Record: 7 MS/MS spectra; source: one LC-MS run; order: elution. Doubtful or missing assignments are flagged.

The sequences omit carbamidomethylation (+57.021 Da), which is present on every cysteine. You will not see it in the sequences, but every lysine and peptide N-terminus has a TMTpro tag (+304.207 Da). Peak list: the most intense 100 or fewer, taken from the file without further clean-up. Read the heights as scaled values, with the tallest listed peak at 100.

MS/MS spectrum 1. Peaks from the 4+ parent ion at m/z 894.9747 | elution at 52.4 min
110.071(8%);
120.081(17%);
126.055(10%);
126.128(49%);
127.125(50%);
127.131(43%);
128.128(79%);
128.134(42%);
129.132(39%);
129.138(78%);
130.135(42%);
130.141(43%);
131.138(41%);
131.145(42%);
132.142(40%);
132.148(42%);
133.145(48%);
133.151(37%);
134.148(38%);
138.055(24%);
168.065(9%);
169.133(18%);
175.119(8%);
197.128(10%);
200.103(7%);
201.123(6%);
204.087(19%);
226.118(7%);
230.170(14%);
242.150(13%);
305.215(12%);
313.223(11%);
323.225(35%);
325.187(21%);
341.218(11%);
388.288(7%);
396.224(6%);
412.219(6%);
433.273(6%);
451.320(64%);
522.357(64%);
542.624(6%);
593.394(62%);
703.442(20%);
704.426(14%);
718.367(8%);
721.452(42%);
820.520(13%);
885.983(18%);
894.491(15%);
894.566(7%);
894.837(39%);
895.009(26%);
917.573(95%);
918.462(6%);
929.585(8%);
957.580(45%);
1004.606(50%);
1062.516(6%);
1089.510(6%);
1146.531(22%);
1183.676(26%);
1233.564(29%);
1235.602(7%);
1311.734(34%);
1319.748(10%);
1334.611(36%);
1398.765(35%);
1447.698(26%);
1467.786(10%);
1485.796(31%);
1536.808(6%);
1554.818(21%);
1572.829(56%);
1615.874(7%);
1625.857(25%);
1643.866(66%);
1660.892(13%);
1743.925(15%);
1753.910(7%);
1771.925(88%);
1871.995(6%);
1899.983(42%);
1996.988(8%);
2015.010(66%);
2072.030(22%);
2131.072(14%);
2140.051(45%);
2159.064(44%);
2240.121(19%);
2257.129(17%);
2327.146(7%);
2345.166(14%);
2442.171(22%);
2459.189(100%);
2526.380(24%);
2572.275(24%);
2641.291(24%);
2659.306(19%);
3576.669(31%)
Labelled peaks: reporter = 126.13, reporter = 127.13, reporter = 127.13, reporter = 128.13, reporter = 128.13, reporter = 129.13, reporter = 129.14, reporter = 130.14, reporter = 130.14, reporter = 131.14, reporter = 131.15, reporter = 132.14, reporter = 132.15, reporter = 133.15, reporter = 133.15, reporter = 134.15, PV-CO internal = 169.13, PV internal = 197.13, AQ internal = 200.10, IS internal = 201.12, QL internal = 242.15, tag ion = 305.22, PVQ internal = 325.19, PVQA internal = 396.22, SPVQ internal = 412.22, y1 = 451.32, y2 = 522.36, y3 = 593.39, y4-H2O = 703.44, y4-NH3 = 704.43, y4 = 721.45, y5 = 820.52, y6 = 917.57, a6 = 929.59, b6 = 957.58, y7 = 1004.61, b8 = 1183.68, b9 = 1311.73, y10 = 1319.75, b10 = 1398.77, b11-H2O = 1467.79, b11 = 1485.80, b12-H2O = 1554.82, b12 = 1572.83, a13 = 1615.87, b13-H2O = 1625.86, b13 = 1643.87, a14 = 1743.93, b14-H2O = 1753.91, b14 = 1771.93, a15 = 1872.00, b15 = 1899.98, b16-H2O = 1996.99, b16 = 2015.01, b17 = 2072.03, a18 = 2131.07, b18 = 2159.06, b19-H2O = 2240.12, b20-H2O = 2327.15, b20 = 2345.17, b21-H2O = 2442.17
Candidates: {"ARPSQLPEQSSSAQQN(deam)GSVSDISPVQAAK": "high"}
Formula: C138[13C]14H252N40[15N]4O54; Precursor mass error: +0.6 ppm

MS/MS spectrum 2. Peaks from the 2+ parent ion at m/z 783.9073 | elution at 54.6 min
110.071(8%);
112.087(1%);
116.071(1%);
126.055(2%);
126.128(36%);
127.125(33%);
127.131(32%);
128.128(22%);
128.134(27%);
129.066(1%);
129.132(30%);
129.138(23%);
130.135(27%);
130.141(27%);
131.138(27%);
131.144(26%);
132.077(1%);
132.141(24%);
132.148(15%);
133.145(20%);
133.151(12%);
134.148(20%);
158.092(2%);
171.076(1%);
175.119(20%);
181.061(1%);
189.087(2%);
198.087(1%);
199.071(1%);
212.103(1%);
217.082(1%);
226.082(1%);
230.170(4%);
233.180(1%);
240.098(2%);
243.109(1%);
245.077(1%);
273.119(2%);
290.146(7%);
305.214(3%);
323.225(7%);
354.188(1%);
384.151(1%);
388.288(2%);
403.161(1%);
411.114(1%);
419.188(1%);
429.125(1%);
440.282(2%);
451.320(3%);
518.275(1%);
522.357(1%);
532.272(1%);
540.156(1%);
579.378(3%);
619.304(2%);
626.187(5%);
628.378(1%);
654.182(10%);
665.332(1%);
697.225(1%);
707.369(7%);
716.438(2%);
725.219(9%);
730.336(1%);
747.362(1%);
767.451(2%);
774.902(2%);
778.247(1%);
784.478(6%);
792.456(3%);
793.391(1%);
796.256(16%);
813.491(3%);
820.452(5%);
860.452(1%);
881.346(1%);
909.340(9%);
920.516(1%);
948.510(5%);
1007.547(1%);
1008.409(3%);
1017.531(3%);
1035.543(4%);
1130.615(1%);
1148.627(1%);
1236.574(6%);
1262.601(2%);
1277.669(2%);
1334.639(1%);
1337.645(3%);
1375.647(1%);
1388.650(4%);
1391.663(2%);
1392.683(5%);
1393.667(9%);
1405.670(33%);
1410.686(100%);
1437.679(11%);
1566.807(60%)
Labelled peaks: imm. R-NH3 = 112.09, reporter = 126.13, reporter = 127.13, reporter = 127.13, reporter = 128.13, reporter = 128.13, reporter = 129.13, reporter = 129.14, reporter = 130.14, reporter = 130.14, reporter = 131.14, reporter = 131.14, reporter = 132.14, reporter = 132.15, reporter = 133.15, reporter = 133.15, reporter = 134.15, y1-NH3 = 158.09, y1 = 175.12, y2-NH3 = 273.12, y2 = 290.15, tag ion = 305.21, y3 = 419.19, y4 = 532.27, y5 = 619.30, b3 = 707.37, y6-NH3 = 730.34, y6 = 747.36, parent-H2O++ = 774.90, a4 = 792.46, b4 = 820.45, y7 = 860.45, a5 = 920.52, b5 = 948.51, a6 = 1007.55, b6-H2O = 1017.53, b6 = 1035.54, b7-H2O = 1130.62, b7 = 1148.63, b8 = 1277.67, b9 = 1392.68, parent = 1566.81
Candidates: {"Q(-nh3)QYLQSIEDR": "very low", "QQ(-nh3)YLQSIEDR": "very low"}
Localization is not certain.

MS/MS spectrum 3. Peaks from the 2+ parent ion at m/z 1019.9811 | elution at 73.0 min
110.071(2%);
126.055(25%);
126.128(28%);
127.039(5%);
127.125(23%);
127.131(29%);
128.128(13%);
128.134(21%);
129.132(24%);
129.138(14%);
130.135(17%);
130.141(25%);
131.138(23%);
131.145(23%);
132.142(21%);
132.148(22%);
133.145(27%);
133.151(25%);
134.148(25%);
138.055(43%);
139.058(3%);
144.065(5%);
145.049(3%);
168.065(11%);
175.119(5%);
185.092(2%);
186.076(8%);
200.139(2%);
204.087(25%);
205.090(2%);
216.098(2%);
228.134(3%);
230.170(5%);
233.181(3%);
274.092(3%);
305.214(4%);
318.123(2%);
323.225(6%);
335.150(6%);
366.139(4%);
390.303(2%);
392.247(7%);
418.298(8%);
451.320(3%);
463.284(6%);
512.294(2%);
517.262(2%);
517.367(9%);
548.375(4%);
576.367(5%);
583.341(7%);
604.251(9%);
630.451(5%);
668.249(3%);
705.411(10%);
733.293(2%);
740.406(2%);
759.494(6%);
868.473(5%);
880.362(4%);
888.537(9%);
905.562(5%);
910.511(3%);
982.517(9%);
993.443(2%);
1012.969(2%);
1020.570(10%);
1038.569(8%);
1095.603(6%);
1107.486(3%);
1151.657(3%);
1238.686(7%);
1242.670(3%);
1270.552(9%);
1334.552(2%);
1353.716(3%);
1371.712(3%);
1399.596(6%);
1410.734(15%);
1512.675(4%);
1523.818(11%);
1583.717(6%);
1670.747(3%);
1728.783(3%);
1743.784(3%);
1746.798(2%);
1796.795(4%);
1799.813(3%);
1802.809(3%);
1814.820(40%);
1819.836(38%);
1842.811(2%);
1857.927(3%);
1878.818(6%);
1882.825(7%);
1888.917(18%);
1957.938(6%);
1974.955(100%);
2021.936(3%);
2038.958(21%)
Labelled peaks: reporter = 126.13, reporter = 127.13, reporter = 127.13, reporter = 128.13, reporter = 128.13, reporter = 129.13, reporter = 129.14, reporter = 130.14, reporter = 130.14, reporter = 131.14, reporter = 131.15, reporter = 132.14, reporter = 132.15, reporter = 133.15, reporter = 133.15, reporter = 134.15, y1 = 175.12, tag ion = 305.21, y2-NH3 = 318.12, y2 = 335.15, b1 = 392.25, b2 = 463.28, a3 = 548.38, b3 = 576.37, y5-CH4SO = 604.25, y5 = 668.25, b4 = 705.41, y6-CH4SO = 733.29, b5 = 868.47, y7-CH4SO = 880.36, b6 = 982.52, y8-CH4SO = 993.44, b7 = 1095.60, y9-CH4SO = 1107.49, b8 = 1242.67, y10-CH4SO = 1270.55, y10 = 1334.55, b9 = 1371.71, y11-CH4SO = 1399.60, b10-H2O = 1410.73, y12-CH4SO = 1512.68, y13-CH4SO = 1583.72, parent = 2038.96
Candidates: {"SALEYNIFEGM(ox)ECR": "high"}
Formula: C81[13C]7H136N20[15N]2O29S2; Precursor mass error: +0.8 ppm; Peptide ends: one end was not made by the enzyme

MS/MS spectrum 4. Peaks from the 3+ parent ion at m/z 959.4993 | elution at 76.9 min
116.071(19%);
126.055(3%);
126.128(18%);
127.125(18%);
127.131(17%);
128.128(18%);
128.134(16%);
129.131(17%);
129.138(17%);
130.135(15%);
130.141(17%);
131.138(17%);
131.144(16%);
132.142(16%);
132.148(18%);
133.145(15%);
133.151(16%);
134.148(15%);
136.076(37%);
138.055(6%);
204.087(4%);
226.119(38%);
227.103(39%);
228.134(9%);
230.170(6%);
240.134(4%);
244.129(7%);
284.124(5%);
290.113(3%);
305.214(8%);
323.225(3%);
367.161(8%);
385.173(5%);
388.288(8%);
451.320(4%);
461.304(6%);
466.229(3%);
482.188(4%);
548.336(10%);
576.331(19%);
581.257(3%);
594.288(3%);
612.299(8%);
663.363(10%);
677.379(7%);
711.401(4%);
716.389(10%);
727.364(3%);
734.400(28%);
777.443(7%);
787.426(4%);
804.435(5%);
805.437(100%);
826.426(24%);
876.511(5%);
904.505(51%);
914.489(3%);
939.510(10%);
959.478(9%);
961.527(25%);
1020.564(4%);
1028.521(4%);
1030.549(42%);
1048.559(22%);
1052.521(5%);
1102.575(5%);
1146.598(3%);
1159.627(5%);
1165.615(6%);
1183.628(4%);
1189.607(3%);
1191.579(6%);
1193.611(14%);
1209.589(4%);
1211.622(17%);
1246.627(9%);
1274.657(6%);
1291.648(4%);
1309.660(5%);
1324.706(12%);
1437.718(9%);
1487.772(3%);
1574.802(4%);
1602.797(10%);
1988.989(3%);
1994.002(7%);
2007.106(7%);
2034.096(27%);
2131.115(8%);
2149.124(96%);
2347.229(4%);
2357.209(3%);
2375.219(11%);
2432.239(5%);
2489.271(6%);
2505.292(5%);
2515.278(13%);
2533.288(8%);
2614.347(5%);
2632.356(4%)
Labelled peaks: y1 = 116.07, reporter = 126.13, reporter = 127.13, reporter = 127.13, reporter = 128.13, reporter = 128.13, reporter = 129.13, reporter = 129.14, reporter = 130.14, reporter = 130.14, reporter = 131.14, reporter = 131.14, reporter = 132.14, reporter = 132.15, reporter = 133.15, reporter = 133.15, reporter = 134.15, imm. Y = 136.08, y2-H2O = 226.12, y2-NH3 = 227.10, VQ internal = 228.13, y2 = 244.13, PEG internal = 284.12, tag ion = 305.21, PEGT internal = 385.17, b2 = 461.30, a3 = 548.34, b3 = 576.33, y6-H2O = 612.30, DKD internal = 663.36, b4 = 677.38, YDK internal = 711.40, b5-H2O = 716.39, y7 = 727.36, b5 = 734.40, a6 = 777.44, b6-H2O = 787.43, b6 = 805.44, YDKD internal = 826.43, a7 = 876.51, b7 = 904.51, b8 = 961.53, a9 = 1020.56, b9-H2O = 1030.55, b9 = 1048.56, a10 = 1183.63, b10-H2O = 1193.61, b10 = 1211.62, b11 = 1324.71, b12 = 1487.77, a13 = 1574.80, b13 = 1602.80
Candidates: {"GVN(deam)TGAVGSYIYDKDPEGTVQP": "very high"}
Formula: C115[13C]14H200N26[15N]4O43; Precursor mass error: +0.8 ppm

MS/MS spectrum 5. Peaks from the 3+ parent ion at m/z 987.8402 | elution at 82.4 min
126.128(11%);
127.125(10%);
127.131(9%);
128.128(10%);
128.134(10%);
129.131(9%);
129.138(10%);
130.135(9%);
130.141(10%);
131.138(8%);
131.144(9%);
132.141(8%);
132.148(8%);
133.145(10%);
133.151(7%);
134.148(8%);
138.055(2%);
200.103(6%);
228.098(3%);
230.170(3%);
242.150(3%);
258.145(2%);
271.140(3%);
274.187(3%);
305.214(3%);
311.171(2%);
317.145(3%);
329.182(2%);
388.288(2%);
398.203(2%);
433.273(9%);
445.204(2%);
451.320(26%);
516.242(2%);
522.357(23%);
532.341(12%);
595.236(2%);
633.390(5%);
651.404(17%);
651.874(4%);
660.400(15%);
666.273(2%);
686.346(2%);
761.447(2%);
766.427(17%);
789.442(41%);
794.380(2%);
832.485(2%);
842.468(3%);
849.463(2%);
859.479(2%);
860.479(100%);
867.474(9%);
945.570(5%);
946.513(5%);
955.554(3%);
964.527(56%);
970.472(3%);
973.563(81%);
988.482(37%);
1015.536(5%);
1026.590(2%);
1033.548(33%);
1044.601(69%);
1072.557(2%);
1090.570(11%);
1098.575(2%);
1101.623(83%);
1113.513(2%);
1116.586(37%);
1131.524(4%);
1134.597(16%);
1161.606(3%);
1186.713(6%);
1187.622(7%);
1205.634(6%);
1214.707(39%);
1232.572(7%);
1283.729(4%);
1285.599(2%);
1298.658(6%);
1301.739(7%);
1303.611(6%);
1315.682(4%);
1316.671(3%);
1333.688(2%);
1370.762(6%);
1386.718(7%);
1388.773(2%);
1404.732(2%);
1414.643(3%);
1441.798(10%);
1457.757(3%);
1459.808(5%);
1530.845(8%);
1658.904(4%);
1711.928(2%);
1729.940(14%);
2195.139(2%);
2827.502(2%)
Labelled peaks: reporter = 126.13, reporter = 127.13, reporter = 127.13, reporter = 128.13, reporter = 128.13, reporter = 129.13, reporter = 129.14, reporter = 130.14, reporter = 130.14, reporter = 131.14, reporter = 131.14, reporter = 132.14, reporter = 132.15, reporter = 133.15, reporter = 133.15, reporter = 134.15, AQ internal = 200.10, IAG internal = 242.15, GIS internal = 258.15, AAQ internal = 271.14, tag ion = 305.21, SSAA internal = 317.15, AGIS internal = 329.18, b1 = 433.27, y1 = 451.32, y2 = 522.36, b2 = 532.34, y3-H2O = 633.39, y3 = 651.40, b3 = 660.40, a4 = 761.45, y4 = 766.43, b4 = 789.44, a5 = 832.49, b5-H2O = 842.47, y5-H2O = 849.46, b5 = 860.48, y5 = 867.47, a6 = 945.57, y6-H2O = 946.51, b6-H2O = 955.55, y6 = 964.53, b6 = 973.56, b7-H2O = 1026.59, y7-H3PO4 = 1033.55, b7 = 1044.60, b8 = 1101.62, y7-H2O = 1113.51, y7 = 1131.52, y8-H3PO4 = 1134.60, a9 = 1186.71, y9-H3PO4 = 1205.63, b9 = 1214.71, y8 = 1232.57, b10-H2O = 1283.73, y9-H2O = 1285.60, b10 = 1301.74, y9 = 1303.61, y10-H3PO4 = 1333.69, b11-H2O = 1370.76, b11 = 1388.77, y11-H3PO4 = 1404.73, y10-NH3 = 1414.64, b12-H2O = 1441.80, b12 = 1459.81, b13 = 1530.85, b14 = 1658.90, b15-H2O = 1711.93, b15 = 1729.94
Candidates: {"QVQEAIAGISSAAQATS(ph)PTDEAK": "very high"}
Formula: C110[13C]14H208N29[15N]4O47P; Precursor mass error: -0.0 ppm

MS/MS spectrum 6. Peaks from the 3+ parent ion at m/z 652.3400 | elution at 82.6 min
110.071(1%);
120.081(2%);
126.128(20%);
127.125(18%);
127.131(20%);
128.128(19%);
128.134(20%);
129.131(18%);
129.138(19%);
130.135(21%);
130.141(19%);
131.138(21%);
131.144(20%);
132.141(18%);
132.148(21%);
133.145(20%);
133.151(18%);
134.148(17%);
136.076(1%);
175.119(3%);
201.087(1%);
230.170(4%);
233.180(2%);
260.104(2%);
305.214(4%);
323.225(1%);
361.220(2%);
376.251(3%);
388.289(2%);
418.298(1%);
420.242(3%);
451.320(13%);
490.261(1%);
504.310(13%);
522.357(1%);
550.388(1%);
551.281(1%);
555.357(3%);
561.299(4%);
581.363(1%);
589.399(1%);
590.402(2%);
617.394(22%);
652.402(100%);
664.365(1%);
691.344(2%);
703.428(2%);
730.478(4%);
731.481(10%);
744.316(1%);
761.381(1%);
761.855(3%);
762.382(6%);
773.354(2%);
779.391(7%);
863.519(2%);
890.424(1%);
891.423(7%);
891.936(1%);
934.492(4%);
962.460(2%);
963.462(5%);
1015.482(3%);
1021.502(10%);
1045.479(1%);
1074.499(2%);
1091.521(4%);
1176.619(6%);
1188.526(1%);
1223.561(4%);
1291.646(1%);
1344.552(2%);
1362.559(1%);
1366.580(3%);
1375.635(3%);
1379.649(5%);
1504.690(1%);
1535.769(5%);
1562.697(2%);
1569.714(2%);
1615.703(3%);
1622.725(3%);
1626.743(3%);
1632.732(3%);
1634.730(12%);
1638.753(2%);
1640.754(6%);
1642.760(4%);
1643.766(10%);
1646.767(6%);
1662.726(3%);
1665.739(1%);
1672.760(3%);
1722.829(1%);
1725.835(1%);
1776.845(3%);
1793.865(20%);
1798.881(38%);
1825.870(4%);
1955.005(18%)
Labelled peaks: no assignments
Candidates: unknown

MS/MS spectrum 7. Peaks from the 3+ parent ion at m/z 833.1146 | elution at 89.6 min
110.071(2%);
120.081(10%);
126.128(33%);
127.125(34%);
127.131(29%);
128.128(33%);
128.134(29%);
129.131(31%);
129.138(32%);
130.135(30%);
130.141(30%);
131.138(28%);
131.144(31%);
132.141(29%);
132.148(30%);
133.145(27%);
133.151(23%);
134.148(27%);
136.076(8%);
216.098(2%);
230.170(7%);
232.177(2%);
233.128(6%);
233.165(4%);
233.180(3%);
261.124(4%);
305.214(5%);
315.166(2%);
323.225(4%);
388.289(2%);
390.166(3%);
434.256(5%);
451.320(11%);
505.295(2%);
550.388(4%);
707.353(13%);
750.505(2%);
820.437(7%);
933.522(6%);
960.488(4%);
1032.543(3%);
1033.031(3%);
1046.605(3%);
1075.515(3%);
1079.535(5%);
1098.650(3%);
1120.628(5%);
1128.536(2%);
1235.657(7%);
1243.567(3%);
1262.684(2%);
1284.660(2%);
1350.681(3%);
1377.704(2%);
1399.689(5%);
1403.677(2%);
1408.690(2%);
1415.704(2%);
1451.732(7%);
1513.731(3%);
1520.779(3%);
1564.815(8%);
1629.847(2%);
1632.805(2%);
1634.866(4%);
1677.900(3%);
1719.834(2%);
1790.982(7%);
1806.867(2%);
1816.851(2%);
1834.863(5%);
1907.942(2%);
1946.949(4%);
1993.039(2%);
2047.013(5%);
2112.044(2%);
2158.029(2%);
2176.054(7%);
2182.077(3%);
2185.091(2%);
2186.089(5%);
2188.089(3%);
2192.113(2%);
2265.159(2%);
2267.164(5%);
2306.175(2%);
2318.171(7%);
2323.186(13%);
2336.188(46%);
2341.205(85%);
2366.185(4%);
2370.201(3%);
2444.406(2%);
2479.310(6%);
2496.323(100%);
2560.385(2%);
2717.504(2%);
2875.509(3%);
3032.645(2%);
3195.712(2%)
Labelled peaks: imm. F = 120.08, reporter = 126.13, reporter = 127.13, reporter = 127.13, reporter = 128.13, reporter = 128.13, reporter = 129.13, reporter = 129.14, reporter = 130.14, reporter = 130.14, reporter = 131.14, reporter = 131.14, reporter = 132.14, reporter = 132.15, reporter = 133.15, reporter = 133.15, reporter = 134.15, tag ion = 305.21, b1 = 434.26, y1 = 451.32, b2 = 505.30, y2 = 550.39, b4 = 707.35, y4 = 750.51, b5 = 820.44, b6 = 933.52, y16++ = 1032.54, b7 = 1046.61, y7 = 1098.65, y8 = 1235.66, b9 = 1262.68, y9 = 1350.68, b10 = 1399.69, y10 = 1451.73, b11 = 1513.73, y11 = 1564.82, y12 = 1677.90, y13 = 1790.98, a14 = 1806.87, b14-H2O = 1816.85, b14 = 1834.86, y15 = 1993.04, b16 = 2047.01
Candidates: {"EASDIILTDDNFSSIVK plus a sodium ion in place of a proton (+21.982 Da), site not determined": "high"}

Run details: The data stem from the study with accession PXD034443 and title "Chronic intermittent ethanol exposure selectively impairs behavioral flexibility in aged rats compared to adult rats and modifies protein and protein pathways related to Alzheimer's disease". Sample species: Rattus norvegicus. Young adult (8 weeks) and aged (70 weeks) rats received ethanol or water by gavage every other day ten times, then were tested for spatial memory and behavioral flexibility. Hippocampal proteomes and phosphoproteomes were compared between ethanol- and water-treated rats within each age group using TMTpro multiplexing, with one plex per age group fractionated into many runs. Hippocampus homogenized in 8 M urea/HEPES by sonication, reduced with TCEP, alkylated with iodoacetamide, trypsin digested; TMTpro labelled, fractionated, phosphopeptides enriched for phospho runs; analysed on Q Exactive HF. Sample conditions: material: hippocampus; time: young adult (8 weeks old at start); tmt mix: ethanol gavage and water gavage rats; fraction: 20. The proteins were cleaved with trypsin. The data come from Q Exactive HF.